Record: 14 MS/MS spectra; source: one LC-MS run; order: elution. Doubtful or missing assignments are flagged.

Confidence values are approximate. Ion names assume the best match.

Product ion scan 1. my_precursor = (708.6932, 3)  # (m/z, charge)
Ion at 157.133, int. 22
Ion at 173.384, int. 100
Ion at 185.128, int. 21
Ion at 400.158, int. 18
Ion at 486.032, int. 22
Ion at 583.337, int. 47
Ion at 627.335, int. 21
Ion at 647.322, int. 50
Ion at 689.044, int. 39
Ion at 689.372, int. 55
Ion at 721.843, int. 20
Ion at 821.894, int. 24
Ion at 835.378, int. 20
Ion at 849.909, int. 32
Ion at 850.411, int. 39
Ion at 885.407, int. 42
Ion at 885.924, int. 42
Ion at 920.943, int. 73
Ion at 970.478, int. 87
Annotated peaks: 583.337 y5, 849.909 y15^2, 920.943 y17^2, 970.478 y18^2, 647.322 y18^3, 185.128 b2, 721.843 b14^2, 850.411 b17^2, 157.133 a2
Sequence: AIVAAGAREDMENNVASLHR - 90%

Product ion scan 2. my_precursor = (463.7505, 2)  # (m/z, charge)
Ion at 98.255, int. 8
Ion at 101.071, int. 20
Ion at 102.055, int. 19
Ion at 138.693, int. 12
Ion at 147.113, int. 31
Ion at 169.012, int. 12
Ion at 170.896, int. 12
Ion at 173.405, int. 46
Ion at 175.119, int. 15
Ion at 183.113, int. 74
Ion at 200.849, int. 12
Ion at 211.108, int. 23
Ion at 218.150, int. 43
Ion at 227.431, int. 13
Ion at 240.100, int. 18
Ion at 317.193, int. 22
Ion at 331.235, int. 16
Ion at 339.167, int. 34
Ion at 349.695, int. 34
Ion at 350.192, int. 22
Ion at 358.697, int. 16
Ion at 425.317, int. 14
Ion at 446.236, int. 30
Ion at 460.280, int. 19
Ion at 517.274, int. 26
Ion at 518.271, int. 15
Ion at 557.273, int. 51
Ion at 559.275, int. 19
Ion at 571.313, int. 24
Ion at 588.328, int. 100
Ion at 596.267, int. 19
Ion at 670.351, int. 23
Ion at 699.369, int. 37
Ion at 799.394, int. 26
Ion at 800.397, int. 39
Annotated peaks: 147.113 y1, 218.150 y2, 331.235 y3, 460.280 y4, 358.697 y6^2, 211.108 b2, 339.167 b3, 596.267 b5, 571.313 y5-17, 699.369 y6-17, 349.695 y6-18^2, 350.192 y6-17^2, 183.113 a2, 101.071 imm. Q, 102.055 imm. E
Sequence: (pyro)-QVQQELAK - 99%

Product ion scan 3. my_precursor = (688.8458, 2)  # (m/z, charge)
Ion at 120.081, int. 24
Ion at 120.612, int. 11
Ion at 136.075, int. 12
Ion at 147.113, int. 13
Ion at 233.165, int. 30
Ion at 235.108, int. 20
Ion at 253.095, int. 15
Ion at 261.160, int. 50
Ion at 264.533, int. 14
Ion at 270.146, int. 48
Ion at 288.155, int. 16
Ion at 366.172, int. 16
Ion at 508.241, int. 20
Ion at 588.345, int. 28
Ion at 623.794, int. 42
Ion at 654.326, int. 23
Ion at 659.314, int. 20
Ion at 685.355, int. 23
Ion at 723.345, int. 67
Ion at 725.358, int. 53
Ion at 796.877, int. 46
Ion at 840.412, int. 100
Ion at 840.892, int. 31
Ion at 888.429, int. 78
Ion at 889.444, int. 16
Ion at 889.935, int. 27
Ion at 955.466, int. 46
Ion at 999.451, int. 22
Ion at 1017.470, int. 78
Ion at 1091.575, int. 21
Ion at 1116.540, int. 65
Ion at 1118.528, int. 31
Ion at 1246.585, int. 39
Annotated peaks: 654.326 y6, 725.358 y7, 888.429 y8, 1017.470 y9, 1116.540 y10, 261.160 b2, 999.451 y9-18, 1246.585 y11-17, 623.794 y11-17^2, 233.165 a2, 235.108 int. YA, 120.081 imm. F, 136.075 imm. Y
Sequence: LFVEYAASYSAR - 90%

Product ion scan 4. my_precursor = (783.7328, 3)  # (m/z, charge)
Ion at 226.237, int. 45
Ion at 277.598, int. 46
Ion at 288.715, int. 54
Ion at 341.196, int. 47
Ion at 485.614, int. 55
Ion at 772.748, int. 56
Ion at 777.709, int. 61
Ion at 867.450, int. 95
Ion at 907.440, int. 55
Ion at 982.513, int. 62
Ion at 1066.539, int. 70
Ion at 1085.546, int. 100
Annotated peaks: 867.450 y7, 1066.539 y9, 982.513 y17^2, 1085.546 b10
Sequence: SNALLDKVEDPTQAIDLSYEK - 60% / other - 40%

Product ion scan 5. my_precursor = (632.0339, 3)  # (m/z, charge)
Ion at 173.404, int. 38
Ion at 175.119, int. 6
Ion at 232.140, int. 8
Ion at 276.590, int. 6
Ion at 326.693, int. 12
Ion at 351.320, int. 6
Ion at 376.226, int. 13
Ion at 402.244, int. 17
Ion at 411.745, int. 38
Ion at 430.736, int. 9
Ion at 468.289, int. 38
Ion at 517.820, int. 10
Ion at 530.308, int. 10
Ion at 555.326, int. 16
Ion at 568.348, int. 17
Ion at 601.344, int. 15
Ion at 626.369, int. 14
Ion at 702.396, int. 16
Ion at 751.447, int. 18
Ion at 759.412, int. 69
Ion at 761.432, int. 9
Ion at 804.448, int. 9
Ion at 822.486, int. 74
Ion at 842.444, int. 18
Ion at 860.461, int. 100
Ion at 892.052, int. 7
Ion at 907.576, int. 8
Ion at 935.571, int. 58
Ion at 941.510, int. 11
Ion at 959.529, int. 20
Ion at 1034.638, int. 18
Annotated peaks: 175.119 y1, 232.140 y2, 402.244 y4, 530.308 y5, 601.344 y6, 702.396 y7, 759.412 y8, 860.461 y9, 430.736 y9^2, 959.529 y10, 555.326 b5, 326.693 b6^2, 751.447 b7, 376.226 b7^2, 822.486 b8, 411.745 b8^2, 935.571 b9, 468.289 b9^2, 1034.638 b10, 517.820 b10^2, 568.348 b11^2, 842.444 y9-18, 941.510 y10-18, 907.576 a9
Sequence: SRPTIPVALVTGTAQGIGR - 99%

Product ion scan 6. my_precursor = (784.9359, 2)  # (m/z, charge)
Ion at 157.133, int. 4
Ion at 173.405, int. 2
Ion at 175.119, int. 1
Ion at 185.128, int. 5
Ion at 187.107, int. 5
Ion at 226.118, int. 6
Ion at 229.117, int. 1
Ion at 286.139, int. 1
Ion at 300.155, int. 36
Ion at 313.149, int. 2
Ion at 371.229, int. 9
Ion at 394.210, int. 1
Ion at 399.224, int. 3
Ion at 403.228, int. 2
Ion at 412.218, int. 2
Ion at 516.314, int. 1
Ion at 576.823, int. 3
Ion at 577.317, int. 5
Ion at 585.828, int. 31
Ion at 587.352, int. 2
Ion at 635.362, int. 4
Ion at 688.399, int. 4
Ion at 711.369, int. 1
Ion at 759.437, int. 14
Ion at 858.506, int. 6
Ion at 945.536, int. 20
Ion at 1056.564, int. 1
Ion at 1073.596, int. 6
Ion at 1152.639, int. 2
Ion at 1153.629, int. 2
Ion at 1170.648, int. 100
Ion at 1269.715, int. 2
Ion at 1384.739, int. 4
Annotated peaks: 175.119 y1, 403.228 y3, 516.314 y4, 587.352 y5, 688.399 y6, 759.437 y7, 858.506 y8, 945.536 y9, 1073.596 y10, 1170.648 y11, 585.828 y11^2, 1269.715 y12, 635.362 y12^2, 1384.739 y13, 185.128 b2, 300.155 b3, 399.224 b4, 711.369 b7, 1056.564 y10-17, 1152.639 y11-18, 1153.629 y11-17, 576.823 y11-18^2, 577.317 y11-17^2, 157.133 a2, 371.229 a4, 187.107 int. SV, 226.118 int. PQ, 229.117 int. LD, 313.149 int. PQS, 412.218 int. VPQS
Sequence: ALDVPQSVATALVER - 99%

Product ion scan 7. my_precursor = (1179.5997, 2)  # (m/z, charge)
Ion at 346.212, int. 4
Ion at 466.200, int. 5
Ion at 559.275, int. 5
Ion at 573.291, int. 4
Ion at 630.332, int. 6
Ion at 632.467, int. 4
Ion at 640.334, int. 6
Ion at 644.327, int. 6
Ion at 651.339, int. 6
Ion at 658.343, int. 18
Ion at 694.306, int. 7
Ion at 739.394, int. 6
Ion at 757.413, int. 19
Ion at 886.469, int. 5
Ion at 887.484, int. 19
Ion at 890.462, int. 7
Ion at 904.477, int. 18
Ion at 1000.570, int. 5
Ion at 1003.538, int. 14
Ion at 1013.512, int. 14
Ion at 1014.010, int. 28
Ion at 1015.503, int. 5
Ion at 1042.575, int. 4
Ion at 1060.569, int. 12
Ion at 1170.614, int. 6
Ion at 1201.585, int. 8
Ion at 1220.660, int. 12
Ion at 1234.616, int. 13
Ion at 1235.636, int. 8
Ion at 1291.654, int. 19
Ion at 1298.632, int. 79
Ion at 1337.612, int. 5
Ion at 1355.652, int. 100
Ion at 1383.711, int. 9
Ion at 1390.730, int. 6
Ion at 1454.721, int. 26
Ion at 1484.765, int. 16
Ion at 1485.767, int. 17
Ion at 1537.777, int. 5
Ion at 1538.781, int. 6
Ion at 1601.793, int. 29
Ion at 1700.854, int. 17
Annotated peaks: 466.200 y4, 694.306 y6, 1201.585 y11, 1298.632 y12, 1355.652 y13, 1454.721 y14, 1601.793 y15, 1700.854 y16, 559.275 b6, 658.343 b7, 757.413 b8, 904.477 b9, 1003.538 b10, 1060.569 b11, 1291.654 y13-64, 1390.730 y14-64, 1014.010 y20-18^2, 640.334 b7-18, 739.394 b8-18, 886.469 b9-18, 1042.575 b11-18, 1170.614 precursor-18^2, 346.212 int. VVF
Sequence: AIESTGVVFVGPPPEAIEVM(ox)GDK - 90%

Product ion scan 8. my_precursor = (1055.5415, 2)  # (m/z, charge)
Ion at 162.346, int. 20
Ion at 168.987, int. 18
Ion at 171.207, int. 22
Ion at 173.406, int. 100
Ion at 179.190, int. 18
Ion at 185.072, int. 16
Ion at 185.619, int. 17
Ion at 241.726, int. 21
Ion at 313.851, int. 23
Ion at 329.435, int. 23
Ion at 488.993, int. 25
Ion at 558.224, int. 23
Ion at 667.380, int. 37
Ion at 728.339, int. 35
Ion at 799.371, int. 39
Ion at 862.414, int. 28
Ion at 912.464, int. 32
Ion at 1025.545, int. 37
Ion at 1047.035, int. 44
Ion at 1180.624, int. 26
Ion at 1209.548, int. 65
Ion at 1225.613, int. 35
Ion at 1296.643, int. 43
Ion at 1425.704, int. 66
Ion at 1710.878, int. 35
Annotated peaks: 728.339 y6, 799.371 y7, 912.464 y8, 1025.545 y9, 1225.613 y11, 1296.643 y12, 1425.704 y13, 1710.878 y16, 667.380 b7-18, 1180.624 b12-18, 1047.035 precursor-17^2
Sequence: SVNVATLEAAELLASDDHVR - 90%

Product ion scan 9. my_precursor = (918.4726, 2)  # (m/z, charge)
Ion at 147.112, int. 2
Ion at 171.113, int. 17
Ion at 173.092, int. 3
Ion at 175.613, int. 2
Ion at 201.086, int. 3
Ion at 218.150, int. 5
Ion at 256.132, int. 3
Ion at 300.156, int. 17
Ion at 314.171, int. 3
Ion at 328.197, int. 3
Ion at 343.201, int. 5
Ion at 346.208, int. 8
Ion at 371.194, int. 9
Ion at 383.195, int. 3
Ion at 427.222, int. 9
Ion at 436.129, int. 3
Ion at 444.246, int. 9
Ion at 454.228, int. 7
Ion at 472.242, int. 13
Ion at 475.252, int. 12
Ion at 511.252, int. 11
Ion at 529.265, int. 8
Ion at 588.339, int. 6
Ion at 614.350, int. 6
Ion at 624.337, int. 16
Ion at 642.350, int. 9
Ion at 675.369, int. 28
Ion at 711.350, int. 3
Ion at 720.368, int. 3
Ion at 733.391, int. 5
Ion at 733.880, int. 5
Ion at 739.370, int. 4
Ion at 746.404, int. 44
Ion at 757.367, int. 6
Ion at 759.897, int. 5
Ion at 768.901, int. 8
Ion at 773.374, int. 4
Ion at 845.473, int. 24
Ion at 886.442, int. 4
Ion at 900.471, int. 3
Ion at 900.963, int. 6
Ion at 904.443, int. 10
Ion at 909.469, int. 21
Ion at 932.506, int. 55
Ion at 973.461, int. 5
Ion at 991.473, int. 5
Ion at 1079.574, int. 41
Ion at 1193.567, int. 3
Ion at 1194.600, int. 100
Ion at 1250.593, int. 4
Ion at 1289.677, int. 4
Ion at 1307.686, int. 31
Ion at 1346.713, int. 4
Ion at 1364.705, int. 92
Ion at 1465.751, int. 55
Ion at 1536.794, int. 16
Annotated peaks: 147.112 y1, 218.150 y2, 346.208 y3, 475.252 y4, 588.339 y5, 675.369 y6, 746.404 y7, 845.473 y8, 932.506 y9, 1079.574 y10, 1194.600 y11, 1307.686 y12, 1364.705 y13, 1465.751 y14, 1536.794 y15, 768.901 y15^2, 171.113 b2, 300.156 b3, 371.194 b4, 472.242 b5, 529.265 b6, 642.350 b7, 757.367 b8, 904.443 b9, 991.473 b10, 328.197 y3-18, 1289.677 y12-18, 759.897 y15-18^2, 454.228 b5-18, 511.252 b6-18, 624.337 b7-18, 739.370 b8-18, 973.461 b10-18, 343.201 a4, 444.246 a5, 614.350 a7, 909.469 precursor-18^2, 173.092 int. AT, 201.086 int. EA, 314.171 int. LEA
Sequence: GLEATGLDFSVASLEQAK - 99%

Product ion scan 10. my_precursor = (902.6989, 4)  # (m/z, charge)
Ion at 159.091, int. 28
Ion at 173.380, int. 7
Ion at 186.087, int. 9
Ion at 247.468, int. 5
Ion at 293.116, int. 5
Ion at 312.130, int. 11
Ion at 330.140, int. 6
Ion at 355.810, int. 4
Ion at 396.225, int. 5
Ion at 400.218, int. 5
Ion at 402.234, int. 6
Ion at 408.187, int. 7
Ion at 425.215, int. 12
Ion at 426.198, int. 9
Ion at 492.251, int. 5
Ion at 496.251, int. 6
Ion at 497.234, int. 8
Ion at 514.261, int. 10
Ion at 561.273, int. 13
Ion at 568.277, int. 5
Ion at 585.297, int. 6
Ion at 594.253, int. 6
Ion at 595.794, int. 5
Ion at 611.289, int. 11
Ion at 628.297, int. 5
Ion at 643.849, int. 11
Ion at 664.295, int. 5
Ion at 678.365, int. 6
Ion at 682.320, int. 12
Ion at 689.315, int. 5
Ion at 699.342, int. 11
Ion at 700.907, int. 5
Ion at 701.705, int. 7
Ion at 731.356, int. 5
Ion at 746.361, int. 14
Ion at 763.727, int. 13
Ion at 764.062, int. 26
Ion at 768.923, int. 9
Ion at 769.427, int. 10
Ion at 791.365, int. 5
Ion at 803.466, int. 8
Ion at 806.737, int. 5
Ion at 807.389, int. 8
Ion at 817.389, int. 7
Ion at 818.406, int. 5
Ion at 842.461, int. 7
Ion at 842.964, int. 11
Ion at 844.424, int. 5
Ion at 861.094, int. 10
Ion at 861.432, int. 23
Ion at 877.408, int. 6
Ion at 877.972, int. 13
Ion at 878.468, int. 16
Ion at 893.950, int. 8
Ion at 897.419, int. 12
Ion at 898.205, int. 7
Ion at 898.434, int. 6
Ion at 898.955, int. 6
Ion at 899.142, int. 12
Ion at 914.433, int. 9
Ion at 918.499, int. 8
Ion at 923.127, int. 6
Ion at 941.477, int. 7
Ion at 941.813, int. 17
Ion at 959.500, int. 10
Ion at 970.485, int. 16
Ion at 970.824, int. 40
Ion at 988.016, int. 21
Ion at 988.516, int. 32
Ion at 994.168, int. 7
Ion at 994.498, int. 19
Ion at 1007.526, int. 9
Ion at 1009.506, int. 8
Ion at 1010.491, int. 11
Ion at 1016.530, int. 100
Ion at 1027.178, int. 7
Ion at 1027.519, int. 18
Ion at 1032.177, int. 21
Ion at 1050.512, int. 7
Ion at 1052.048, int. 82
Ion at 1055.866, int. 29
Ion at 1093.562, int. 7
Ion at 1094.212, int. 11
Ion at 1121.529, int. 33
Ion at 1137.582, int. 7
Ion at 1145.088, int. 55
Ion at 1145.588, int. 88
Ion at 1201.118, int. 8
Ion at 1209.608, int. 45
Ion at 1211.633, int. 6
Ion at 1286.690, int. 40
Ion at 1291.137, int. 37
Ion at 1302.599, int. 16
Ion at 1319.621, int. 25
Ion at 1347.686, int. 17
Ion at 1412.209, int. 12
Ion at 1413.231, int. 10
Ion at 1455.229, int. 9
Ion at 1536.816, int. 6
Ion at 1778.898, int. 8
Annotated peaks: 803.466 y8, 402.234 y8^2, 918.499 y9, 1286.690 y13, 643.849 y13^2, 1536.816 y15, 768.923 y15^2, 842.461 y16^2, 877.972 y17^2, 959.500 y18^2, 988.016 y19^2, 1016.530 y20^2, 1052.048 y21^2, 701.705 y21^3, 1145.088 y22^2, 763.727 y22^3, 1209.608 y23^2, 806.737 y23^3, 1291.137 y24^2, 861.094 y24^3, 1347.686 y25^2, 941.477 y27^3, 1455.229 y28^2, 970.485 y28^3, 994.168 y29^3, 1032.177 y30^3, 1055.866 y31^3, 1093.562 y32^3, 186.087 b2, 330.140 b4, 514.261 b6, 628.297 b7, 699.342 b8, 914.433 b11, 1027.519 b12, 1319.621 b14, 1007.526 y20-18^2, 312.130 b4-18, 425.215 b5-18, 426.198 b5-17, 496.251 b6-18, 497.234 b6-17, 611.289 b7-17, 682.320 b8-17, 897.419 b11-17, 1009.506 b12-18, 1010.491 b12-17, 1302.599 b14-17, 898.205 precursor-18^4, 898.434 precursor-17^4, 159.091 imm. W, 764.062 y22^3 isotope, 769.427 y15^2 isotope, 842.964 y16^2 isotope, 861.432 y24^3 isotope, 878.468 y17^2 isotope, 941.813 y27^3 isotope, 970.824 y28^3 isotope, 988.516 y19^2 isotope, 994.498 y29^3 isotope, 1145.588 y22^2 isotope
Sequence: ANGSIANASGALYEWAGGYAFHLPTVADAGKIEASK - 99%

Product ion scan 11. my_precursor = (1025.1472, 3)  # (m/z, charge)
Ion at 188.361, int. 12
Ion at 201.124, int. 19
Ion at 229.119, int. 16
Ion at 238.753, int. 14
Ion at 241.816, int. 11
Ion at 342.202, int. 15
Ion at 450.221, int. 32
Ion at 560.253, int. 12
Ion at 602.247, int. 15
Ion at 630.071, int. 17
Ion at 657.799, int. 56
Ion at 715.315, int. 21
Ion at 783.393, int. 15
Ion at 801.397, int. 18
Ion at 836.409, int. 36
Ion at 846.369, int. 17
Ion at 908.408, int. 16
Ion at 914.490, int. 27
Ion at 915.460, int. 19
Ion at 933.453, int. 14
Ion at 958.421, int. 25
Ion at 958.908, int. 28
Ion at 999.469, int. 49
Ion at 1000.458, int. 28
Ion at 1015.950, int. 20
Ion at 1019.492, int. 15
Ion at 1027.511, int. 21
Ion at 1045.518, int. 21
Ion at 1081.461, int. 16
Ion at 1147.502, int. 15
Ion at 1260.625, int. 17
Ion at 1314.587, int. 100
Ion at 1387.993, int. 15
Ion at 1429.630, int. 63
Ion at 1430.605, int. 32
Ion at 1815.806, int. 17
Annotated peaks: 450.221 y4, 836.409 y8, 999.469 y9, 1314.587 y12, 657.799 y12^2, 1429.630 y13, 715.315 y13^2, 958.421 y19^2, 229.119 b2, 342.202 b3, 801.397 b8, 914.490 b9, 1045.518 b10, 783.393 b8-18, 1027.511 b10-18, 201.124 a2
Sequence: DLISSVDALMLTGGGDVDPAM(ox)YGETVSSEK - 90%

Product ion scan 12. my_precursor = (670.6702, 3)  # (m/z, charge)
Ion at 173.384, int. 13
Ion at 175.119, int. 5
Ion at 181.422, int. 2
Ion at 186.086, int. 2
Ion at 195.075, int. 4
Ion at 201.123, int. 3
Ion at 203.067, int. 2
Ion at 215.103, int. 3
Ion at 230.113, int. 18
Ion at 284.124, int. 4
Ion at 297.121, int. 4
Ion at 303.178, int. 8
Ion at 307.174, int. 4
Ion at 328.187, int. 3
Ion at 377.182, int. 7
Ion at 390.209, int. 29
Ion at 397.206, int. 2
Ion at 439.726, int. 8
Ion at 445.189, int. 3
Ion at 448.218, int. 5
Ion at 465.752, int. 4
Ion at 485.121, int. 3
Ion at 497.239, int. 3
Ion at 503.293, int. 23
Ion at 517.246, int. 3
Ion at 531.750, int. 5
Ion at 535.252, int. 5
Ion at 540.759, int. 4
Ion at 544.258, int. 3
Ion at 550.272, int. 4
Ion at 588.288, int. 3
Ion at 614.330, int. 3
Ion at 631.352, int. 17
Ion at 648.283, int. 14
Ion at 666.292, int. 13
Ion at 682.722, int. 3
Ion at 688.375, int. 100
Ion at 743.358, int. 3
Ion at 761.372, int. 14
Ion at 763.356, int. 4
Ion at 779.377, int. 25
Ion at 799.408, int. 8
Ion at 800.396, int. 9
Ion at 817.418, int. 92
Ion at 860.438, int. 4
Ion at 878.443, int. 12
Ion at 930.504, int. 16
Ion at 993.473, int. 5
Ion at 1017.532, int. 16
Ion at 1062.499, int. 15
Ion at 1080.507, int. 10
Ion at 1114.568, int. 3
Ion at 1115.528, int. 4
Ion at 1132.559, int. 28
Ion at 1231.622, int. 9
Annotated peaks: 175.119 y1, 303.178 y2, 390.209 y3, 503.293 y4, 631.352 y5, 688.375 y6, 817.418 y7, 930.504 y8, 465.752 y8^2, 1017.532 y9, 1132.559 y10, 1231.622 y11, 230.113 b2, 377.182 b3, 448.218 b4, 535.252 b5, 666.292 b6, 779.377 b7, 878.443 b8, 993.473 b9, 1080.507 b10, 614.330 y5-17, 307.174 y5-18^2, 799.408 y7-18, 800.396 y7-17, 1115.528 y10-17, 517.246 b5-18, 648.283 b6-18, 761.372 b7-18, 860.438 b8-18, 1062.499 b10-18, 186.086 int. GQ, 201.123 int. SL, 203.067 int. DS, 215.103 int. VD, 328.187 int. LVD
Sequence: TQFASMLVDSLEGQLSQR - 99%

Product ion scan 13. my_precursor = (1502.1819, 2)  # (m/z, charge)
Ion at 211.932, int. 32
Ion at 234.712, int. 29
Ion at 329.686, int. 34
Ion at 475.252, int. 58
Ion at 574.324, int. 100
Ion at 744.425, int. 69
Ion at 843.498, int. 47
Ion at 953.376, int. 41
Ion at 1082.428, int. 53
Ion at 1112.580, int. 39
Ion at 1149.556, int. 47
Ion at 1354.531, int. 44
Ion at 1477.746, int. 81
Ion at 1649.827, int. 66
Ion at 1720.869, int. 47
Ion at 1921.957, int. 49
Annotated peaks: 475.252 y4, 574.324 y5, 744.425 y7, 843.498 y8, 1477.746 y13, 1649.827 y15, 1720.869 y16, 1921.957 y18, 953.376 b7, 1082.428 b8, 1354.531 b11
Sequence: DLMEDYWESNATADLDQYVAVVQEAK - 90%

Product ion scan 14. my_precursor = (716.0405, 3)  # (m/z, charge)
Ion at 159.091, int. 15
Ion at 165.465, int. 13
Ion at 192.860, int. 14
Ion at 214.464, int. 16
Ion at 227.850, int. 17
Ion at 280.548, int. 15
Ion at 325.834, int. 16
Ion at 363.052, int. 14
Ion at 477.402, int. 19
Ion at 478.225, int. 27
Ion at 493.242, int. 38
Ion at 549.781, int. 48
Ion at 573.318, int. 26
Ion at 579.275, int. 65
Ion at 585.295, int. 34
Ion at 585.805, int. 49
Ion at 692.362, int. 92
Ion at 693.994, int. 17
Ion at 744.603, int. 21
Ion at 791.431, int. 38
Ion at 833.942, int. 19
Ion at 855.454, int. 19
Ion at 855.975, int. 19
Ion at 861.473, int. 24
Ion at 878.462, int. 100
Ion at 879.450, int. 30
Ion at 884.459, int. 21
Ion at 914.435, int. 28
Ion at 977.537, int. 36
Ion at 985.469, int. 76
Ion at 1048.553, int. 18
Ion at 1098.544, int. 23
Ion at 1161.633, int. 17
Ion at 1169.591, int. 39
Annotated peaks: 478.225 y4, 579.275 y5, 692.362 y6, 791.431 y7, 878.462 y8, 977.537 y9, 1048.553 y10, 1161.633 y11, 914.435 b8, 985.469 b9, 493.242 b9^2, 1098.544 b10, 549.781 b10^2, 1169.591 b11, 585.295 b11^2
Sequence: KADEEMPIALAVSVLTSESR - 90%

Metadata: organism=Ferrimicrobium acidiphilum DSM 19497. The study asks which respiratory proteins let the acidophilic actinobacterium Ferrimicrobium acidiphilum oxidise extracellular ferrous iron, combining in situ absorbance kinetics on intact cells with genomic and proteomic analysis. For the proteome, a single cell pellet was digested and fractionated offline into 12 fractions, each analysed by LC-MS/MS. Sample details: strain: DSM 19497; material: cells. The digestion used trypsin. Spectra were recorded on Orbitrap Fusion using HCD fragmentation.